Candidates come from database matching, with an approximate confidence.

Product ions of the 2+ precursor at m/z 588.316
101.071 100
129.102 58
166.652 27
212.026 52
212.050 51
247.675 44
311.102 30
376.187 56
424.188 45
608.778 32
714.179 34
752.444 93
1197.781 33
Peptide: M[+15.9949]YLPPGGLGVR
Estimated confidence: 0.60
Could also be: something else, probability 0.40
Labelled peaks: 752.444 = y8 | 311.102 = b2 | 424.188 = b3

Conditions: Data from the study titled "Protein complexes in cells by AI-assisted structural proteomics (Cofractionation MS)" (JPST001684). Sample origin: Bacillus subtilis subsp. subtilis str. 168. Recorded for this sample: strain: 168. Enzyme: trypsin. Source instrument: Q Exactive.